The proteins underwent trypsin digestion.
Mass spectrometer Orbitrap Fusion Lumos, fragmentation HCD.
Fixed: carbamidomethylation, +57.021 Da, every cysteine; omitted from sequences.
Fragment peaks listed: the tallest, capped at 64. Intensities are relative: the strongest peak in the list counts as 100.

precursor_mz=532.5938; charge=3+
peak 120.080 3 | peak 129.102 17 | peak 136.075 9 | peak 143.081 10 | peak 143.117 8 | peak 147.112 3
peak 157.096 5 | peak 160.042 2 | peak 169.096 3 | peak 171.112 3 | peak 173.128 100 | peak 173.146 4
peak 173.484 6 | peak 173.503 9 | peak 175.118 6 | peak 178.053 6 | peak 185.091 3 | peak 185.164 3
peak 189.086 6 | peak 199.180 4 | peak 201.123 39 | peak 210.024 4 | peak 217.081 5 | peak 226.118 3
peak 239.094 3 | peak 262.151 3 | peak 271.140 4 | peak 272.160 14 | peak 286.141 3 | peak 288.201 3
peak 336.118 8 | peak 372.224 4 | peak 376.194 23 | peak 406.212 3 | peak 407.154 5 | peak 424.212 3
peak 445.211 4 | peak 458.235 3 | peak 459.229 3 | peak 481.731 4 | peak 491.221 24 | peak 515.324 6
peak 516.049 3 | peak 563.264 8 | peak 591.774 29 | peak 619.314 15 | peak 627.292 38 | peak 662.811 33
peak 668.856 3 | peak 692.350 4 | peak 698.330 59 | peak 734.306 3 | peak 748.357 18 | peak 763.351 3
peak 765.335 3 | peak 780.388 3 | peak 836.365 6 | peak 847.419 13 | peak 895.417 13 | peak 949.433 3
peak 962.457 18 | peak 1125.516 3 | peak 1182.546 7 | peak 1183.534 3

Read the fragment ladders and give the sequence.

The precursor ion at m/z 532.5938 carries charge 3+, so its neutral mass is 1594.760 Da.

Series: y; read from: C-terminus; start: water plus a proton (19.018):
y1 175.118: +156.100 = R
y2 262.151: +87.033 = S
y3 376.194: +114.043 = N
y4 491.221: +115.027 = a gap consistent with D
y5 619.314: +128.093 = K
y6 748.357: +129.043 = E
y7 847.419: +99.062 = V
y8 962.457: +115.038 = D
y9 1125.516: +163.059 = Y
y10 1182.546: +57.030 = G
Gap from the last y ion to MH+: 413.22 = an unread stretch

b series, read from the N-terminus, starting from a proton (1.007):
b2 201.123: +200.116 = a gap, perhaps L/I + S, or T + V
b3 272.160: +71.037 = A

Given the precursor mass, the b ion at 272.160 and the y ion at 1182.546 break bonds that are 142.07 apart: a gap consistent with A + A

Partial sequence: <200.116>A<142.07>GYDVEK<115.027>NSR.

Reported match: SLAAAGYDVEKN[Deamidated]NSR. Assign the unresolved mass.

SL accounts for the 200.116 gap (calc. 200.116).
AA accounts for the 142.07 gap (calc. 142.074).
N[Deamidated] accounts for the 115.027 gap (calc. 115.027).
Calculated mass 1594.759 Da; observed 1594.760 Da.

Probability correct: 0.98
What each peak is:
- 173.128: a2
- 698.330: y13²⁺
- 201.123: b2
- 627.292: y11²⁺
- 662.811: y12²⁺
- 591.774: y10²⁺
- 491.221: y4
- 376.194: y3
- 748.357: y6
- 962.457: y8
- 619.314: y5
- 272.160: b3
- 847.419: y7
- 143.081: int(AA)
- 136.075: imm Y
- 336.118: int(GYD)
- 563.264: y9²⁺
- 1182.546: y10
- 175.118: y1
- 407.154: int(AGYD)
- 481.731: y8²⁺
- 271.140: int(AAAG)
- 1125.516: y9
- 262.151: y2
- 424.212: y7²⁺